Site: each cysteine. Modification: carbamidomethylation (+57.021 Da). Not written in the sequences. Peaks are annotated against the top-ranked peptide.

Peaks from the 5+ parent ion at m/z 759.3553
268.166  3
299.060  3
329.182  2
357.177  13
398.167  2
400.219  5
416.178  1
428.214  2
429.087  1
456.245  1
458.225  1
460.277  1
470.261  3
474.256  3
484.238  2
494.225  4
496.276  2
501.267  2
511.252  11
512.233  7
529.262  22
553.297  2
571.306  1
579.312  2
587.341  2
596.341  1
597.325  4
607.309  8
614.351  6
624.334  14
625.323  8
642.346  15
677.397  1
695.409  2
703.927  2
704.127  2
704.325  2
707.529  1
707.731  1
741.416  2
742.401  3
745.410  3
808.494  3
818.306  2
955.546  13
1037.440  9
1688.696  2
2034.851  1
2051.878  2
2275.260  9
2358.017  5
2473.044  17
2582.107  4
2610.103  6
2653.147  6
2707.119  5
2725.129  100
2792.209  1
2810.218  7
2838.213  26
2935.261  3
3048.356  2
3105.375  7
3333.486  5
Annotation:
460.28  y4
745.41  y7
955.55  y9
1037.44  b9
2358.02  b21
2473.04  b22
2610.10  b23
2725.13  b24
2838.21  b25
2935.26  b26
3048.36  b27
3105.38  b28
3333.49  b30
2707.12  b24-H2O
2582.11  a23
2810.22  a25
268.17  internal PIG
496.28  internal PIGID
Putative peptide: GRCGGRMFDCRDVAFTVGEGEDHDIPIGIDKALE, probability 0.90
Calculated monoisotopic mass: 3791.7454 Da; Precursor mass error: -1.4 ppm; Matched intensity: 54%; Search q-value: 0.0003; Species: Homo sapiens; Precursor neutral mass: 3791.740 Da; Residues the ladder does not order: G1-D9, C10-E21, I29-D30, K31-E34

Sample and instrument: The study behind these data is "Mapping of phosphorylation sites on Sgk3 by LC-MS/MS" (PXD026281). Origin (species): Homo sapiens. The sample: strain: HEK 293T cells (expression host); material: purified recombinant Sgk3 protein; extract: GluC digest. For digestion, Glu-C was used. Data acquired on Q Exactive. Where isotope peaks gave a fragment's charge, it was converted to its singly charged m/z.